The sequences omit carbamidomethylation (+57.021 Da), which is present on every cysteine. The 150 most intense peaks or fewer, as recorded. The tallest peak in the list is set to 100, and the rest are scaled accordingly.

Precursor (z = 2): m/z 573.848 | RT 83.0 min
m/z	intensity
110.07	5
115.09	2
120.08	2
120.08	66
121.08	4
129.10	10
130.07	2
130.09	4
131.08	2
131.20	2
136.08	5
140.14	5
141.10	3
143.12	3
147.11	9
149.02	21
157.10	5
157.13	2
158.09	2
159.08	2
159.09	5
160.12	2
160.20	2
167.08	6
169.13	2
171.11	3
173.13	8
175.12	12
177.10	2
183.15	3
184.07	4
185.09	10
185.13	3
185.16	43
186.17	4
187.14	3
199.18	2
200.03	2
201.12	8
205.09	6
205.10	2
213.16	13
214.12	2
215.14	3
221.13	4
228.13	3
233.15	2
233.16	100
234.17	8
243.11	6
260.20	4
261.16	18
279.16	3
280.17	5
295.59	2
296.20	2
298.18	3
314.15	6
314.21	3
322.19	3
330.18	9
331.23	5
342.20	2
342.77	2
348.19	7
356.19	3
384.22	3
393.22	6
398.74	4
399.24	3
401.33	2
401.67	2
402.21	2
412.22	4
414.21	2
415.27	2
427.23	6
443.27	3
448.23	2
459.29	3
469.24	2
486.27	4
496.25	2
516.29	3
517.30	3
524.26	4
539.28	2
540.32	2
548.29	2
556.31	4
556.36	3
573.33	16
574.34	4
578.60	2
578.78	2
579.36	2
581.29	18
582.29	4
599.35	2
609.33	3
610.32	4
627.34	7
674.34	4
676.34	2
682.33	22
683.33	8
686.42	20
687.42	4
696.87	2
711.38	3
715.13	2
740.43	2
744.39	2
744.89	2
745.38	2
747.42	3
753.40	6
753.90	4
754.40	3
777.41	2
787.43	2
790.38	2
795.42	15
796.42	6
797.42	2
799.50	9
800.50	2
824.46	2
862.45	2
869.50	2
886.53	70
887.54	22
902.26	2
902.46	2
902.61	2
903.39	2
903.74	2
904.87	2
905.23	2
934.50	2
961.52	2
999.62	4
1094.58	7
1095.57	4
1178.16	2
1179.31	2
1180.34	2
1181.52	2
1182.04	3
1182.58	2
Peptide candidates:
1. FISLINQAIK (firm, 99%)
Modifications: none
Molecular formula: C54H91N13O14
Calculated mass: 1145.6808 Da
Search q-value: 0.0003
Neutral mass: 1145.681 Da
Order not fixed by the main ion series: I5-N6
Labelled peaks: 120.08 is imm(F), 121.08 is imm(F) M+1, 129.10 is y(1)-H2O, 130.09 is y(1)-NH3, 147.11 is y(1), 157.13 is int. AI-CO, 173.13 is int. IS-CO, 185.13 is int. AI, 201.12 is int. IS, 228.13 is int. IN, 233.16 is a(2), 234.17 is a(2) M+1, 243.11 is int. NQ, 260.20 is y(2), 261.16 is b(2), 314.15 is int. NQA, 314.21 is y(3)-NH3, 330.18 is b(3)-H2O, 331.23 is y(3), 348.19 is b(3), 356.19 is int. INQ, 427.23 is int. INQA, 443.27 is b(4)-H2O, 459.29 is y(4), 556.31 is y(5)-NH3, 686.42 is y(6), 687.42 is y(6) M+1, 799.50 is y(7), 800.50 is y(7) M+1, 869.50 is y(8)-NH3, 886.53 is y(8), 887.54 is y(8) M+1, 999.62 is y(9)

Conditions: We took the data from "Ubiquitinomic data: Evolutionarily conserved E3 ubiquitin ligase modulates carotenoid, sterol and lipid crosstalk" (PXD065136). The specimen is from Phaffia rhodozyma. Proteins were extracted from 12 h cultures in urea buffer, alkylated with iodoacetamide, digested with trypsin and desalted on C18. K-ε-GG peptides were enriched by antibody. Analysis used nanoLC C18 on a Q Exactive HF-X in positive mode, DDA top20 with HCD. Sample conditions: strain: CBS 6938; material: cells; time: 12 h culture; extract: K-ε-GG ubiquitin remnant peptide enrichment. Digestion: trypsin. The peptide ions were fragmented by HCD; the mass spectrometer was Q Exactive HF-X.